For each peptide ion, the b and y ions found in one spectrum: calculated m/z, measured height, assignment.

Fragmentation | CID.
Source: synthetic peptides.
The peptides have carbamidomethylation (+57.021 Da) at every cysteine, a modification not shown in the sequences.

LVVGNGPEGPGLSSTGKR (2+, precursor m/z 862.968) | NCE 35
(756.892 100%) [y16²⁺] (959.527 71%) [y10]
(707.358 47%) [y15²⁺] (748.431 42%) [y7]
(902.505 41%) [y9] (1185.622 37%) [y12]
(635.347 32%) [y6] (1242.644 29%) [y13]
(806.426 20%) [y17²⁺] (678.847 16%) [y14²⁺]
(548.315 13%) [y5] (621.826 12%) [y13²⁺]
(1413.708 12%) [y15] (766.409 10%) [b8]
(805.453 9%) [y8] (593.315 9%) [y12²⁺]
(1356.687 7%) [y14] (1512.776 5%) [y16]
(1550.817 5%) [b17] (461.283 5%) [y4]
(1088.569 5%) [y11] (1090.589 4%) [b12]
(360.235 4%) [y3] (483.293 4%) [b5]
(540.314 4%) [b6] (823.431 3%) [b9]
(480.267 3%) [y10²⁺] (637.367 2%) [b7]
(1177.621 2%) [b13] (312.228 1%) [b3]
(977.505 1%) [b11] (1365.701 1%) [b15]
(303.214 1%) [y2] (369.250 1%) [b4]
(920.484 1%) [b10] (1264.653 1%) [b14]
(1422.722 1%) [b16] (1611.845 1%) [y17]

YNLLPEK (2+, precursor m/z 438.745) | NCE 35
(599.376 100%) [y5] (373.208 74%) [y3]
(278.114 65%) [b2] (486.292 41%) [y4]
(391.198 30%) [b3] (504.282 21%) [b4]
(713.419 16%) [y6] (147.113 4%) [y1]
(730.377 3%) [b6] (601.334 2%) [b5]
(276.155 2%) [y2] (357.213 1%) [y6²⁺]
(300.192 1%) [y5²⁺]

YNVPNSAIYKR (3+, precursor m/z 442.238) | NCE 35
(474.767 100%) [y8²⁺] (524.301 57%) [y9²⁺]
(278.114 40%) [b2] (426.240 16%) [y7²⁺]
(377.182 16%) [b3] (581.322 14%) [y10²⁺]
(466.277 5%) [y3] (175.119 2%) [y1]
(579.361 2%) [y4] (369.219 1%) [y6²⁺]
(575.798 1%) [b10²⁺] (290.184 1%) [y4²⁺]
(325.703 1%) [y5²⁺] (588.278 1%) [b5]
(737.430 1%) [y6] (303.214 1%) [y2]
(650.398 1%) [y5] (746.347 1%) [b7]
(675.310 1%) [b6] (948.526 1%) [y8]
(851.473 1%) [y7] (152.111 1%) [y2²⁺]
(859.431 1%) [b8]

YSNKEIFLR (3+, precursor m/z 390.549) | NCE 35
(503.788 100%) [y8²⁺] (435.271 97%) [y3]
(460.272 39%) [y7²⁺] (288.203 33%) [y2]
(622.283 21%) [b5] (218.139 16%) [y3²⁺]
(368.187 14%) [b6²⁺] (548.355 13%) [y4]
(311.645 12%) [b5²⁺] (251.103 11%) [b2]
(735.367 9%) [b6] (175.119 7%) [y1]
(274.681 6%) [y4²⁺] (441.721 4%) [b7²⁺]
(493.241 4%) [b4] (677.398 3%) [y5]
(403.250 3%) [y6²⁺] (247.124 1%) [b4²⁺]
(339.203 1%) [y5²⁺] (498.263 1%) [b8²⁺]
(882.436 1%) [b7] (805.493 1%) [y6]
(144.605 1%) [y2²⁺]

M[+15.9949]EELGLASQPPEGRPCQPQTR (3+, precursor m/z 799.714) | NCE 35
(711.849 100%) [y12²⁺] (939.966 62%) [y17²⁺]
(854.913 44%) [y15²⁺] (819.394 34%) [y14²⁺]
(996.508 28%) [y18²⁺] (975.445 20%) [b9]
(1061.029 15%) [y19²⁺] (1061.488 15%) [b19²⁺]
(911.455 13%) [y16²⁺] (775.878 13%) [y13²⁺]
(760.355 10%) [b7] (406.128 9%) [b3]
(689.317 9%) [b6] (997.459 7%) [b18²⁺]
(519.212 7%) [b4] (277.085 4%) [b2]
(847.387 4%) [b8] (550.275 3%) [y9²⁺]
(886.420 3%) [y7] (663.323 3%) [y11²⁺]
(576.233 2%) [b5] (756.362 2%) [b14²⁺]
(501.278 2%) [y4] (948.933 1%) [b17²⁺]
(1125.550 1%) [y20²⁺] (614.796 1%) [y10²⁺]
(1298.593 1%) [b12] (629.337 1%) [y5]
(1099.542 1%) [y9] (395.187 1%) [y6²⁺]
(1072.498 1%) [b10] (789.367 1%) [y6]
(804.888 1%) [b15²⁺] (1042.521 1%) [y8]
(1169.551 1%) [b11] (884.903 1%) [b16²⁺]
(315.172 1%) [y5²⁺] (1355.615 1%) [b13]
(1422.691 1%) [y12] (1511.716 1%) [b14]
(1228.585 1%) [y10]

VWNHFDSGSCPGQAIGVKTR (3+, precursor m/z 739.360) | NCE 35
(513.806 100%) [y10²⁺] (560.352 80%) [y5]
(840.412 72%) [y16²⁺] (908.942 65%) [y17²⁺]
(965.963 64%) [y18²⁺] (709.364 60%) [y14²⁺]
(673.436 57%) [y6] (1026.605 56%) [y10]
(766.878 50%) [y15²⁺] (1190.468 40%) [b10]
(772.323 28%) [b14²⁺] (799.352 23%) [b6]
(744.473 23%) [y7] (593.822 20%) [y11²⁺]
(684.325 20%) [b5] (404.262 17%) [y3]
(1030.438 15%) [b9] (929.553 15%) [y9]
(872.531 14%) [y8] (537.257 12%) [b4]
(828.865 11%) [b15²⁺] (665.848 10%) [y13²⁺]
(503.330 9%) [y4] (372.740 8%) [y7²⁺]
(886.384 8%) [b7] (286.155 8%) [b2]
(400.180 8%) [b6²⁺] (400.198 8%) [b3]
(337.221 7%) [y6²⁺] (906.910 7%) [b17²⁺]
(465.280 5%) [y9²⁺] (276.167 5%) [y2]
(1344.543 5%) [b12] (857.376 5%) [b16²⁺]
(595.738 5%) [b10²⁺] (943.406 5%) [b8]
(515.722 5%) [b9²⁺] (1021.481 4%) [b19²⁺]
(637.338 4%) [y12²⁺] (280.679 4%) [y5²⁺]
(1543.638 3%) [b14] (1472.601 2%) [b13]
(252.169 2%) [y4²⁺] (1186.636 1%) [y11]
(472.206 1%) [b8²⁺] (970.957 1%) [b18²⁺]
(1417.722 1%) [y14] (436.769 1%) [y8²⁺]
(1656.722 1%) [b15] (1812.812 1%) [b17]
(1713.744 1%) [b16] (1532.749 1%) [y15]
(1330.690 1%) [y13] (269.132 1%) [b4²⁺]
(736.804 1%) [b13²⁺]

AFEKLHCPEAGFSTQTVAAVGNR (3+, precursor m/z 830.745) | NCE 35
(587.326 100%) [y6] (802.905 88%) [y16²⁺]
(787.442 84%) [y8] (788.367 72%) [b14²⁺]
(952.454 68%) [b17²⁺] (1073.025 66%) [b20²⁺]
(686.394 62%) [y7] (694.327 55%) [b12²⁺]
(987.973 51%) [b18²⁺] (516.289 46%) [y5]
(1023.491 43%) [b19²⁺] (915.501 41%) [y9]
(1103.580 39%) [y11] (902.920 38%) [b16²⁺]
(886.424 37%) [b7] (1016.548 37%) [y10]
(726.393 35%) [b6] (852.396 30%) [b15²⁺]
(737.843 24%) [b13²⁺] (445.252 23%) [y4]
(346.183 23%) [y3] (882.920 22%) [y17²⁺]
(592.282 17%) [b10²⁺] (1307.670 13%) [y13]
(589.334 13%) [b5] (620.793 12%) [b11²⁺]
(951.450 10%) [y18²⁺] (1112.519 10%) [b9]
(1072.039 10%) [y20²⁺] (1101.536 10%) [b21²⁺]
(1250.649 9%) [y12] (1183.556 9%) [b10]
(1007.992 9%) [y19²⁺] (1387.646 8%) [b12]
(556.763 7%) [b9²⁺] (754.379 7%) [y15²⁺]
(1378.707 6%) [y14] (1158.557 5%) [b22²⁺]
(294.167 5%) [y6²⁺] (689.857 5%) [y14²⁺]
(1136.561 5%) [y21²⁺] (458.254 5%) [y9²⁺]
(1240.578 5%) [b11] (654.339 4%) [y13²⁺]
(552.294 4%) [y11²⁺] (983.477 4%) [b8]
(289.162 4%) [y2] (1474.678 3%) [b13]
(476.250 3%) [b4] (348.155 3%) [b3]
(1575.726 2%) [b14] (492.242 2%) [b8²⁺]
(295.171 2%) [b5²⁺] (1604.803 1%) [y16]
(394.225 1%) [y8²⁺] (1703.785 1%) [b15]
(1507.750 1%) [y15] (1764.833 1%) [y17]
(1804.832 1%) [b16]

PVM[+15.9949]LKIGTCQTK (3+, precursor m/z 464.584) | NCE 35
(598.312 100%) [y10²⁺] (647.846 41%) [y11²⁺]
(694.319 15%) [y6] (524.795 12%) [y9²⁺]
(197.128 9%) [b2] (404.205 9%) [y7²⁺]
(623.320 8%) [b11²⁺] (344.164 7%) [b3]
(585.343 7%) [b5] (457.248 7%) [b4]
(349.717 6%) [b6²⁺] (807.403 6%) [y7]
(637.297 4%) [y5] (536.250 3%) [y4]
(147.113 2%) [y1] (347.663 2%) [y6²⁺]
(698.427 2%) [b6] (248.160 1%) [y2]
(293.175 1%) [b5²⁺] (508.767 1%) [b9²⁺]
(319.152 1%) [y5²⁺] (268.628 1%) [y4²⁺]
(376.219 1%) [y3] (935.498 1%) [y8]
(755.448 1%) [b7] (378.228 1%) [b7²⁺]
(468.253 1%) [y8²⁺] (1016.527 1%) [b9]

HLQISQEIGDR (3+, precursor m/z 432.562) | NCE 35
(347.167 100%) [y3] (475.259 88%) [b8²⁺]
(418.717 82%) [b7²⁺] (460.251 54%) [y4]
(492.293 40%) [b4] (589.294 37%) [y5]
(290.146 28%) [y2] (290.166 28%) [b5²⁺]
(836.426 27%) [b7] (175.119 22%) [y1]
(359.180 20%) [y6²⁺] (579.325 20%) [b5]
(561.283 15%) [b10²⁺] (717.353 15%) [y6]
(354.195 14%) [b6²⁺] (379.209 13%) [b3]
(402.696 12%) [y7²⁺] (707.383 11%) [b6]
(230.629 10%) [y4²⁺] (503.769 9%) [b9²⁺]
(295.151 6%) [y5²⁺] (246.650 4%) [b4²⁺]
(459.238 3%) [y8²⁺] (251.150 3%) [b2]
(523.267 2%) [y9²⁺] (804.385 1%) [y7]
(190.108 1%) [b3²⁺] (174.087 1%) [y3²⁺]
(126.079 1%) [b2²⁺] (949.510 1%) [b8]

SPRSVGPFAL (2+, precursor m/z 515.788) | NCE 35
(450.240 100%) [b9²⁺] (414.722 16%) [b8²⁺]
(828.436 13%) [b8] (527.294 9%) [b5]
(899.473 7%) [b9] (504.282 7%) [y5]
(584.315 6%) [b6] (203.139 5%) [y2]
(447.260 5%) [y4] (341.188 4%) [b7²⁺]
(341.193 4%) [b3] (428.225 4%) [b4]
(472.272 3%) [y9²⁺] (690.382 1%) [y7]
(350.207 1%) [y3] (603.350 1%) [y6]
(185.092 1%) [b2] (846.483 1%) [y8]
(681.368 1%) [b7] (264.150 1%) [b5²⁺]
(943.536 1%) [y9]

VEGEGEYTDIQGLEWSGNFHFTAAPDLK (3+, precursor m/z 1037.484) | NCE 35
(1255.603 100%) [y22²⁺] (1348.635 68%) [y24²⁺]
(1174.071 59%) [y21²⁺] (945.463 50%) [y17²⁺]
(1441.667 36%) [y26²⁺] (1009.492 32%) [y18²⁺]
(1123.547 32%) [y20²⁺] (1066.034 31%) [y19²⁺]
(1320.088 31%) [b24²⁺] (1320.124 31%) [y23²⁺]
(860.410 24%) [y15²⁺] (795.889 24%) [y14²⁺]
(1426.128 21%) [b26²⁺] (1404.691 16%) [y13]
(980.384 13%) [b9] (1093.468 11%) [b10]
(1221.527 11%) [b11] (1124.993 11%) [b20²⁺]
(999.526 9%) [y9] (659.333 9%) [y12²⁺]
(764.310 9%) [b7] (702.849 8%) [y13²⁺]
(1391.633 8%) [b13] (862.467 7%) [y8]
(472.204 7%) [b5] (472.277 7%) [y4]
(1317.659 7%) [y12] (916.952 7%) [y16²⁺]
(1413.156 7%) [y25²⁺] (1278.548 7%) [b12]
(415.182 6%) [b4] (865.357 6%) [b8]
(543.314 6%) [y5] (1520.675 6%) [b14]
(601.246 5%) [b6] (1590.770 5%) [y14]
(1368.614 5%) [b25²⁺] (1260.637 5%) [y11]
(1249.051 4%) [b22²⁺] (1146.594 4%) [y10]
(1482.670 3%) [b27²⁺] (1284.569 3%) [b23²⁺]
(715.398 3%) [y7] (614.351 2%) [y6]
(1889.918 2%) [y17] (500.267 2%) [y9²⁺]
(1706.754 2%) [b15] (1719.812 1%) [y15]
(1793.786 1%) [b16] (375.224 1%) [y3]
(431.737 1%) [y8²⁺]

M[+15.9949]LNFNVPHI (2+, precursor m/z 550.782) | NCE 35
(366.214 100%) [y3] (485.234 88%) [b8²⁺]
(840.436 64%) [y7] (465.282 36%) [y4]
(522.238 34%) [b4] (735.349 32%) [b6]
(726.393 31%) [y6] (261.127 31%) [b2]
(233.145 27%) [y4²⁺] (579.325 24%) [y5]
(477.264 23%) [y8²⁺] (375.170 21%) [b3]
(269.161 20%) [y2] (969.461 15%) [b8]
(636.281 7%) [b5] (832.402 5%) [b7]
(953.520 5%) [y8] (363.700 3%) [y6²⁺]
(290.166 2%) [y5²⁺]

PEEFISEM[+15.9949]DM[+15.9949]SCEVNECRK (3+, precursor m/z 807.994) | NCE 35
(903.842 100%) [y14²⁺] (960.384 42%) [y15²⁺]
(616.298 17%) [b5] (503.214 17%) [b4]
(356.145 17%) [b3] (860.326 15%) [y13²⁺]
(664.773 9%) [y10²⁺] (795.804 9%) [y12²⁺]
(706.330 6%) [y5] (1094.435 6%) [b9]
(1094.472 6%) [y8] (722.287 5%) [y11²⁺]
(592.287 4%) [y4] (703.330 4%) [b6]
(463.245 3%) [y3] (403.203 3%) [y6²⁺]
(1181.504 3%) [y9] (547.740 2%) [y8²⁺]
(591.255 2%) [y9²⁺] (1328.502 2%) [b11]
(1328.539 2%) [y10] (832.372 1%) [b7]
(353.669 1%) [y5²⁺] (934.441 1%) [y7]
(227.103 1%) [b2] (467.724 1%) [y7²⁺]
(303.214 1%) [y2] (1241.470 1%) [b10]
(979.408 1%) [b8] (1617.575 1%) [b13]
(1138.434 1%) [b18²⁺] (1488.533 1%) [b12]
(1716.644 1%) [b14] (1443.566 1%) [y11]
(1806.676 1%) [y14] (1590.602 1%) [y12]

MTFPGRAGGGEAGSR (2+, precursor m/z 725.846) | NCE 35
(1061.483 100%) [b11] (390.210 86%) [y4]
(690.317 61%) [y8] (690.339 61%) [b6]
(761.354 60%) [y9] (761.376 60%) [b7]
(536.268 38%) [y12²⁺] (609.802 27%) [y13²⁺]
(1276.574 24%) [b14] (595.275 19%) [b13²⁺]
(660.326 16%) [y14²⁺] (633.295 13%) [y7]
(531.245 11%) [b11²⁺] (576.274 11%) [y6]
(638.791 10%) [b14²⁺] (932.441 10%) [b10]
(1132.520 8%) [b12] (319.172 8%) [y3]
(875.419 8%) [b9] (519.252 8%) [y5]
(1189.542 7%) [b13] (233.095 6%) [b2]
(1071.529 5%) [y12] (566.764 4%) [b12²⁺]
(380.164 4%) [b3] (818.398 4%) [b8]
(466.724 3%) [b10²⁺] (917.455 3%) [y10]
(459.231 3%) [y10²⁺] (534.238 3%) [b5]
(317.151 3%) [y7²⁺] (345.662 3%) [y8²⁺]
(381.180 2%) [y9²⁺] (381.192 2%) [b7²⁺]
(262.151 2%) [y2] (974.476 2%) [y11]
(477.217 2%) [b4] (438.213 1%) [b9²⁺]
(409.703 1%) [b8²⁺] (1218.597 1%) [y13]